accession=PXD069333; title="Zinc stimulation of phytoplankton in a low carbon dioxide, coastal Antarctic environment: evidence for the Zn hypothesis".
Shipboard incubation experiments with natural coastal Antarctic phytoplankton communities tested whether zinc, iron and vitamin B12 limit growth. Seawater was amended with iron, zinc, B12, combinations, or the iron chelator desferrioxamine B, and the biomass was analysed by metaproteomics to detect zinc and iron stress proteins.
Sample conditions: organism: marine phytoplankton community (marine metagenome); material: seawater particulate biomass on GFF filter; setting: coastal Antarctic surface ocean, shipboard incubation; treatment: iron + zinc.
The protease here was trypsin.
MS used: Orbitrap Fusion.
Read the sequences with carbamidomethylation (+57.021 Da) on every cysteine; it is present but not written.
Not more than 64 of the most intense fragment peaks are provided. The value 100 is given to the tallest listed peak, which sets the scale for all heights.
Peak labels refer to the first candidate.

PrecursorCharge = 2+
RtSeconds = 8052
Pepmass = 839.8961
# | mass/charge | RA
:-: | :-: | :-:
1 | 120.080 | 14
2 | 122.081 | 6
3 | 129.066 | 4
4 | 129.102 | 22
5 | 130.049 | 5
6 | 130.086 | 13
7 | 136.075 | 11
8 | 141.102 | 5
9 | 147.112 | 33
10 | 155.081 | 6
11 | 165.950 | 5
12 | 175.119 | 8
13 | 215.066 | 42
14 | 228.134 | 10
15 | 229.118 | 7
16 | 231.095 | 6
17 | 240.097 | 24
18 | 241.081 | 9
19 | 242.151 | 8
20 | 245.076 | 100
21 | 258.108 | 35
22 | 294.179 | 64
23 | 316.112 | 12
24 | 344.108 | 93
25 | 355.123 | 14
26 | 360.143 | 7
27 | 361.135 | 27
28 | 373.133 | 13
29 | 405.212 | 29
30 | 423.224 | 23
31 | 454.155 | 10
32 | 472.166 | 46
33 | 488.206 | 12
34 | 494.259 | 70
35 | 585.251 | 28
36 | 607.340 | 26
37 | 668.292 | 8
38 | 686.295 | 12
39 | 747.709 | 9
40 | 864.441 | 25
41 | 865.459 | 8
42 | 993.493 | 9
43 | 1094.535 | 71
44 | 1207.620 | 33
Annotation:
120.080,immonium F
129.102,y1-H2O
130.086,y1-NH3
147.112,y1
215.066,b2
231.095,int(TE)
240.097,int(EQ-H2O)
242.151,int(QL)
245.076,int(DE)
258.108,int(EQ)
294.179,y2
316.112,a3
344.108,b3
355.123,int(DEQ-H2O)
373.133,int(DEQ)
405.212,y3-H2O
423.224,y3
454.155,b4-H2O
472.166,b4
494.259,y4
585.251,b5
607.340,y5
668.292,b6-H2O
686.295,b6
864.441,y7
993.493,y8
1094.535,y9
1207.620,y10
Possible peptides: {"[Acetyl]-GDEQLTEEQIAEFK": "99%"}
Modifications: acetylation on the N-terminus; Molecular formula: C72H111N17O29; Monoisotopic mass: 1677.7734 Da; Precursor error: +2.6 ppm